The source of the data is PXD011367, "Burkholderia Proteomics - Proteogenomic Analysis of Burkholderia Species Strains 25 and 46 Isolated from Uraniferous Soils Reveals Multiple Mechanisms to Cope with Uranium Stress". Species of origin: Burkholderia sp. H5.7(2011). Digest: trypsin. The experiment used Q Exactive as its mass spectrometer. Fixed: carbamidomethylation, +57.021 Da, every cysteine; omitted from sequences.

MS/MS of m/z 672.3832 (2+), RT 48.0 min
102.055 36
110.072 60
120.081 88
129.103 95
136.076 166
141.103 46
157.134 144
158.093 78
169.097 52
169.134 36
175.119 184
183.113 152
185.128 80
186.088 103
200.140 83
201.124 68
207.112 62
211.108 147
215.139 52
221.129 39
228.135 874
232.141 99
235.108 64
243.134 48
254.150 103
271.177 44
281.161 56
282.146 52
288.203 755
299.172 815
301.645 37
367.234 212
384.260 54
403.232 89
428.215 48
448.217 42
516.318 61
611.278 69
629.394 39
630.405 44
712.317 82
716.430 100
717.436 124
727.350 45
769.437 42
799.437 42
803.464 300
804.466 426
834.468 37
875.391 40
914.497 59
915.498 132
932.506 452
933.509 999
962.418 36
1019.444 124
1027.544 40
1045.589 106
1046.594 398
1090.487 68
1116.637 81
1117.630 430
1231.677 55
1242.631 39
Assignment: LNAIESSLLDLR (99%)
Modifications: none
Formula: C58H102N16O20
Calculated mass: 1342.7456 Da
Matched intensity: 53%
Bond coverage: 10 of 11
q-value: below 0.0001
Measured neutral mass: 1342.752 Da
Residues the ladder does not order: L1-N2
Fragment ions: b2 at 228.135, b3 at 299.172, y2 at 288.203, y8 at 932.506, y7 at 803.464, y1 at 175.119, int SL-H2O at 183.113, b2-NH3 at 211.108, int AI-CO at 157.134, y9 at 1045.589, int NA at 186.088, y6 at 716.430, y3 at 403.232, a2 at 200.140, y10 at 1116.637, int AI at 185.128, y1-NH3 at 158.093, int SL at 201.124, y4 at 516.318, y8-H2O at 914.497, b3-H2O at 281.161, b3-NH3 at 282.146, int IE-CO at 215.139, int NAIE at 428.215, int IE at 243.134, a3 at 271.177, y5 at 629.394, E immonium at 102.055